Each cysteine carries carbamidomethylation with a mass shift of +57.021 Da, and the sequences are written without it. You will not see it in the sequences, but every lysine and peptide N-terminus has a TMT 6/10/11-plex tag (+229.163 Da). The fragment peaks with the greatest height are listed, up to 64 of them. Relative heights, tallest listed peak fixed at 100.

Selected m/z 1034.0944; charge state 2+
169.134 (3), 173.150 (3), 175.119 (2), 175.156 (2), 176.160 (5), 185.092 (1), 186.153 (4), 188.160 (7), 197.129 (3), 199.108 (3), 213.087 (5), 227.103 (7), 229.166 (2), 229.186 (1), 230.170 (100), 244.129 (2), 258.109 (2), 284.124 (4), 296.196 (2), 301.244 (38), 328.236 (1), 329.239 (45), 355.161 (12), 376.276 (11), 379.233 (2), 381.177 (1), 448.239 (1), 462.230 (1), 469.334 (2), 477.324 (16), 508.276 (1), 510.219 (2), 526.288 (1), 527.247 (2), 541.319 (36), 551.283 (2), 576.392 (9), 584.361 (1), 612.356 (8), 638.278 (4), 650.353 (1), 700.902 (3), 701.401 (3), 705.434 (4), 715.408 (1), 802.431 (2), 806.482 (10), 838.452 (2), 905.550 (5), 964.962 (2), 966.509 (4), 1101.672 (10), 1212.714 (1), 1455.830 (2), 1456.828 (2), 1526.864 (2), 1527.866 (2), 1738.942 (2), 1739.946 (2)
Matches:
- VPDAPEQPVVTEVTK [0.99]
PTMs: only the fixed ones | Chemical formula: C87[13C]8H157N19[15N]2O29 | Precursor error: +3.7 ppm | Explained intensity: 88% | Bonds covered: 11 of 14 | Organism: Mus musculus | Precursor neutral mass: 2066.174 Da
Identified fragments: int PV-CO = 169.134, int PD-CO = 185.092, int PV = 197.129, int PE-CO = 199.108, int PD = 213.087, int PE = 227.103, whole tag = 230.170, int EQ = 258.109, int PDA = 284.124, int PVV = 296.196, a1 = 301.244, b1 = 329.239, int PEQ = 355.161, y1 = 376.276, int PDAP = 381.177, y2 = 477.324, int PDAPE = 510.219, int PVVTE = 526.288, b3 = 541.319, int PEQPV = 551.283, y3 = 576.392, a4 = 584.361, b4 = 612.356, int PDAPEQ = 638.278, int PEQPVV = 650.353, y4 = 705.434, y5 = 806.482, b6 = 838.452, y6 = 905.550, b7 = 966.509, y8 = 1101.672, y9-NH3 = 1212.714, y11 = 1455.830, y11 M+1 = 1456.828, y12 = 1526.864, y12 M+1 = 1527.866, y14 = 1738.942, y14 M+1 = 1739.946

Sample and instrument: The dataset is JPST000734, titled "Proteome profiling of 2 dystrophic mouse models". In terms of species, the sample is from Mus musculus. Protein cleavage by trypsin. Spectra were acquired by HCD fragmentation; the instrument was Q Exactive.